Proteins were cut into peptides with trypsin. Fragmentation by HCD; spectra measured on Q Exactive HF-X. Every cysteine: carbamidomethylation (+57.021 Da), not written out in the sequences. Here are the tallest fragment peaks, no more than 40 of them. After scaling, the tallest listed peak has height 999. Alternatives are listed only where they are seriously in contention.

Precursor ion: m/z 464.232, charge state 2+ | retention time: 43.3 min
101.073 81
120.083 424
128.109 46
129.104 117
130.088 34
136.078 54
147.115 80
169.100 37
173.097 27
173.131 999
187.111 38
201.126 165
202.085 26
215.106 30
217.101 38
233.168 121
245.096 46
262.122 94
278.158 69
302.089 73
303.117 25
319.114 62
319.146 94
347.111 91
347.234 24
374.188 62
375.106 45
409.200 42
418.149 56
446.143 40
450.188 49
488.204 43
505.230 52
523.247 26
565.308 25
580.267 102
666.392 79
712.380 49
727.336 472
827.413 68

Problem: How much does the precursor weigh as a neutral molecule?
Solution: The m/z less the proton mass (1.00728), all multiplied by 2, is 926.449 Da.

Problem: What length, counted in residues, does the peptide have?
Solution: A total of 8 residues.

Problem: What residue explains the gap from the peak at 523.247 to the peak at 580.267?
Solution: Observed 57.020, residue mass 57.021, matched to glycine (G).

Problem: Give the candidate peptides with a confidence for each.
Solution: TVFGNMMK
Assignment confidence: very high
Also possible: nothing close

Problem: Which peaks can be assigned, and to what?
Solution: 120.083 (imm(F)) | 129.104 (y1-H2O) | 130.088 (y1-NH3) | 147.115 (y1) | 173.131 (a2) | 201.126 (b2) | 262.122 (y4++) | 278.158 (y2) | 303.117 (int(GNM)) | 319.146 (int(FGN)) | 409.200 (y3) | 450.188 (int(FGNM)) | 505.230 (y4-H2O) | 523.247 (y4) | 580.267 (y5) | 727.336 (y6)

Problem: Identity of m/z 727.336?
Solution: Peak m/z 727.336 -> y6: the last 6 residues (FGNMMK), charge 1+.

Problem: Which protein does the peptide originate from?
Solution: Magnesium-transporting ATPase, P-type 1 (mgtA, A0A5F0MDN8, Carnobacterium divergens), residues 660 to 667.

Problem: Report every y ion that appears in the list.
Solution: y1, y2, y3, y4, y5 and y6.

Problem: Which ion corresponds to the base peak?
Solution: m/z 173.131, ion a2, the first 2 residues (TV), charge 1+, minus CO.